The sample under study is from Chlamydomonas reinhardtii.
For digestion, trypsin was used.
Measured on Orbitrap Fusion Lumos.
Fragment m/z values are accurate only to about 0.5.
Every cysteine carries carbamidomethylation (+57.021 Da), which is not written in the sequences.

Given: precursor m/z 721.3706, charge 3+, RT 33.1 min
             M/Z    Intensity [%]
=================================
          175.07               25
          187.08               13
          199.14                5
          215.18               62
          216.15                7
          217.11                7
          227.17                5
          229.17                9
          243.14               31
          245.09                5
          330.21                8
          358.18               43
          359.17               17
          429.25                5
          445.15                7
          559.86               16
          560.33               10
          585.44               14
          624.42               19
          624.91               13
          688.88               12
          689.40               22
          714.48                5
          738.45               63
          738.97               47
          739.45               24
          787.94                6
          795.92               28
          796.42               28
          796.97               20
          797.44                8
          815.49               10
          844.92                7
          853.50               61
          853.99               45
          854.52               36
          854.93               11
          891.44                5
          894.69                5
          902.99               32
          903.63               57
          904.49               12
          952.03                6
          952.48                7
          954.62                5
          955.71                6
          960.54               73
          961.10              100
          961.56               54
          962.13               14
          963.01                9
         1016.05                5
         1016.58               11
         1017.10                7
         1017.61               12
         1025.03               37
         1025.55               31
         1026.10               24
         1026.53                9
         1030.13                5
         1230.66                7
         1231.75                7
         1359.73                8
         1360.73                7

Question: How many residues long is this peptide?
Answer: 18 residues in total.

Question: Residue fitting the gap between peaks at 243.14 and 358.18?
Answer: The gap comes to 115.04. The residue that fits is aspartate (D), residue mass 115.03.

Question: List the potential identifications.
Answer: {"LEDVDDVEEFRTELLALR": "almost certain"}

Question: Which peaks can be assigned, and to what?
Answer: 175.07 = y1 | 585.44 = y5 | 714.48 = y6 | 815.49 = y7 | 559.86 = y9^2 | 624.42 = y10^2 | 688.88 = y11^2 | 738.45 = y12^2 | 795.92 = y13^2 | 853.50 = y14^2 | 960.54 = y16^2 | 1025.03 = y17^2 | 243.14 = b2 | 358.18 = b3 | 229.17 = b4^2 | 954.62 = y8-NH3 | 1230.66 = y10-NH3 | 1359.73 = y11-NH3 | 1016.05 = y17-H2O^2 | 215.18 = a2 | 330.21 = a3 | 429.25 = a4 | 1360.73 = y11-NH3 13C